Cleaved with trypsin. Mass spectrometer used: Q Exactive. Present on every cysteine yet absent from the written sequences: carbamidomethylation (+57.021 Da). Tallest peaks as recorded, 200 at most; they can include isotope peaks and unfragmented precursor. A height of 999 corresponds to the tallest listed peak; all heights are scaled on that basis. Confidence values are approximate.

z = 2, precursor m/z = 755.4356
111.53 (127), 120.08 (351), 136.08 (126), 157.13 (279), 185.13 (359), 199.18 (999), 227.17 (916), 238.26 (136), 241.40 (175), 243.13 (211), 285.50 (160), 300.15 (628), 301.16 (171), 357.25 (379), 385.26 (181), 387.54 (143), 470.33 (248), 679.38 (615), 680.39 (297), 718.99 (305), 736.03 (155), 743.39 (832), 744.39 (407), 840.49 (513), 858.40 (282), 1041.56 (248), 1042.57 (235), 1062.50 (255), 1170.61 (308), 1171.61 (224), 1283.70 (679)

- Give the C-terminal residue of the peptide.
  The residue is lysine (K).

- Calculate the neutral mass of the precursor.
  1508.857 Da, from (m/z − 1.00728) × 2.

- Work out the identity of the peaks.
  y3 +PIK (357.25); y4 +L (470.33); y7 +PWS (840.49); y9 +SN (1041.56); y10 +E (1170.61); y11 +I (1283.70); b2 +II (227.17); a2 (199.18); internal-IE (243.13); y9 isotope (1042.57); y10 isotope (1171.61)

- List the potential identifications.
  IIIESNPWSLPIK (99%)

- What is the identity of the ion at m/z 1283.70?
  The identity of the m/z 1283.70 peak is y11: the last 11 residues (IESNPWSLPIK), charge 1+.